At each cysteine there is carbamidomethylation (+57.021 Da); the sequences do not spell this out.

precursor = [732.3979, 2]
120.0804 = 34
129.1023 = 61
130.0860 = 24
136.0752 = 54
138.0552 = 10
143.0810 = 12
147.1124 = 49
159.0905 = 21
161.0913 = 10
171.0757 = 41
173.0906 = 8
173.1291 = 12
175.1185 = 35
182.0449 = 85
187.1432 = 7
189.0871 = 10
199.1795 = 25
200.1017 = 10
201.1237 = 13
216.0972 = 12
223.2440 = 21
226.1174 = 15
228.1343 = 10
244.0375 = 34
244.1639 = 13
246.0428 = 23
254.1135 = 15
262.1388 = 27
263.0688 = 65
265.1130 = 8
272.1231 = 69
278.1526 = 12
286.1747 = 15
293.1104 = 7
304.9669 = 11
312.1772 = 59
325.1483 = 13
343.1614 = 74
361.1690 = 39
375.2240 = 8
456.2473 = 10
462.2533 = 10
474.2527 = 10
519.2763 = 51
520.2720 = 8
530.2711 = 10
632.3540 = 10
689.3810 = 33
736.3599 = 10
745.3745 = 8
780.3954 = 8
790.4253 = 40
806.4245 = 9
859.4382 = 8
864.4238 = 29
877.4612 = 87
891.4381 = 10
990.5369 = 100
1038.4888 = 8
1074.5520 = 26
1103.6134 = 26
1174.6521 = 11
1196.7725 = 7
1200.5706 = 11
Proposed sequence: TSTAILSTGIGSLDK (confidence 0.99)
PTMs: none | Monoisotopic mass: 1462.7879 Da | Error: -4.5 ppm | Observed mass: 1462.781 Da | Order not shown by the fragments: T1-S2
Identified fragments:
129.1023  y1-H2O
130.0860  y1-NH3
147.1124  y1
161.0913  a2
171.0757  b2-H2O
173.0906  int. TA
173.1291  int. LS-CO
189.0871  b2
201.1237  int. LS
228.1343  int. GIG
262.1388  y2
272.1231  b3-H2O
286.1747  int. TAI
343.1614  b4-H2O
361.1690  b4
375.2240  y3
456.2473  b5-H2O
462.2533  y4
474.2527  b5
519.2763  y5
632.3540  y6
689.3810  y7
790.4253  y8
859.4382  y9-H2O
877.4612  y9
990.5369  y10
1103.6134  y11
1174.6521  y12

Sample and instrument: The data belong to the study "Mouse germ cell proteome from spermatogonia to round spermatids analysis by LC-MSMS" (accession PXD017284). The sample comes from Mus musculus. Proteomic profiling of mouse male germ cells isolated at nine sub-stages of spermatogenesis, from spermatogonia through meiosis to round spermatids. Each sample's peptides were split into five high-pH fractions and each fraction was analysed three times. The sample: material: male germ cells; fraction: fraction 3. Enzymatic digestion was performed using trypsin. Instrument: Q Exactive HF; fragmentation: HCD.